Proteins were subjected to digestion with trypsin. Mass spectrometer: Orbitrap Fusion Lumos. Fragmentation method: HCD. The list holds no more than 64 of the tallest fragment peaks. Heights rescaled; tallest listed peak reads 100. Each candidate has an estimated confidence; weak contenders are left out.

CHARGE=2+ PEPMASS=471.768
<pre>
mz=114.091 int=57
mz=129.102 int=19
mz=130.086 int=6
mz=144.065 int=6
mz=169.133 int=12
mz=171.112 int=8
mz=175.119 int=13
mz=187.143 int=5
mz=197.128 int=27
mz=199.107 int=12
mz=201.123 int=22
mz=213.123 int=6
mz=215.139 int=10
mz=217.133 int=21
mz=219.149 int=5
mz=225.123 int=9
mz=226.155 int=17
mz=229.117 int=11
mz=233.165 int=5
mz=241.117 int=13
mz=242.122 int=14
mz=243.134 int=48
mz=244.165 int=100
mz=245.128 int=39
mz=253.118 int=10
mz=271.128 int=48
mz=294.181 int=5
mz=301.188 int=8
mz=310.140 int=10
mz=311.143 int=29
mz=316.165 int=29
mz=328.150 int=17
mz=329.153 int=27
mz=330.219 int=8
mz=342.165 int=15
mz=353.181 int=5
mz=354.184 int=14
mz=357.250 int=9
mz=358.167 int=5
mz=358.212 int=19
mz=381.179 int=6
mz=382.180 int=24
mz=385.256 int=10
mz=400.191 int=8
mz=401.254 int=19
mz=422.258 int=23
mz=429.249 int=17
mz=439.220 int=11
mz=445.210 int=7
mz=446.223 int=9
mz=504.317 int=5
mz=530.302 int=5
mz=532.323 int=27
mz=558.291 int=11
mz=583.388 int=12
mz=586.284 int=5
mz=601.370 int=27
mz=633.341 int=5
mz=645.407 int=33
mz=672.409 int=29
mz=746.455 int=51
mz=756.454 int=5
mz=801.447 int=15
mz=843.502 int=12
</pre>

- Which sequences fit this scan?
  (ac)-VEAPFIPK 85%

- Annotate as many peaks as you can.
  a1+: 114.091
y1-H2O+: 129.102
y1-NH3+: 130.086
y2-H2O+: 226.155
a2+: 243.134
y2+: 244.165
b2-H2O+: 253.118
b2+: 271.128
y5++: 301.188
int(APF): 316.165
b3+: 342.165
y3+: 357.250
int(PFI): 358.212
int(APFI): 429.249
b4+: 439.220
int(EAPF): 445.210
y4+: 504.317
a5+: 558.291
b5+: 586.284
y5+: 601.370
y6+: 672.409
y7+: 801.447